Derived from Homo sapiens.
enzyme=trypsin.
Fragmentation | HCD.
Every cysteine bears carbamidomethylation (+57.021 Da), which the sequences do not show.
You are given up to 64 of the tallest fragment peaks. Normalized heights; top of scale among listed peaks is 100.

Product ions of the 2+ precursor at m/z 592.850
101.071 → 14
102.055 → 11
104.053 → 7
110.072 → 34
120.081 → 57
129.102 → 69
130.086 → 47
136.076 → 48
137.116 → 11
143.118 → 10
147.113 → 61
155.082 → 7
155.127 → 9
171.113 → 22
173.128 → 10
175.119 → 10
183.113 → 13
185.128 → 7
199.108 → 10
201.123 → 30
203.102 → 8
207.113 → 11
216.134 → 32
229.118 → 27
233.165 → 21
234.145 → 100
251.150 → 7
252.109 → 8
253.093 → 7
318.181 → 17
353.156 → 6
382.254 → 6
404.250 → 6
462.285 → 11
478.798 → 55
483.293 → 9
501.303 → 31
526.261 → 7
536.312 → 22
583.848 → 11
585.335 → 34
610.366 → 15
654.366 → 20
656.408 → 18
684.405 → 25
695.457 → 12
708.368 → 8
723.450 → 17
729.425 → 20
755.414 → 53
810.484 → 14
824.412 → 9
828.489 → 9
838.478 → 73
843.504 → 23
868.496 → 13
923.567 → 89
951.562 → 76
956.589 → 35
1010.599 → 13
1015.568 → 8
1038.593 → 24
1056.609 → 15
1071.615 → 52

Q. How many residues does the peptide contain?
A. Residue count: 11.

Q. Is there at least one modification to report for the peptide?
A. None.

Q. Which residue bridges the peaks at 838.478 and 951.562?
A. gap=113.084; residue=leucine or isoleucine (L/I); residue mass=113.084

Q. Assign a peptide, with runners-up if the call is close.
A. IDLSRVPGISK [90%]

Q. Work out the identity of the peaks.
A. 129.10 -> y1-H2O, 130.09 -> y1-NH3, 143.12 -> internal GI-CO, 147.11 -> y1, 155.08 -> internal PG, 171.11 -> internal GI, 201.12 -> a2, 216.13 -> y2-H2O, 229.12 -> b2, 234.15 -> y2, 404.25 -> y4, 478.80 -> y9 2+, 483.29 -> y5-H2O, 501.30 -> y5, 536.31 -> y10 2+, 583.85 -> p-H2O 2+, 585.34 -> b5, 656.41 -> a6, 684.41 -> b6, 810.48 -> a8, 838.48 -> b8, 843.50 -> y8, 923.57 -> a9, 951.56 -> b9, 956.59 -> y9, 1010.60 -> a10, 1038.59 -> b10, 1071.62 -> y10

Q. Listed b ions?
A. b2, b5, b6, b8, b9 and b10.

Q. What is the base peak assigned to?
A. The peak at m/z 234.145 is assigned to y2, which represents the last 2 residues (SK), charge 1+.

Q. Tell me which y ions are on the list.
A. y1, y2, y4, y5, y8, y9 and y10.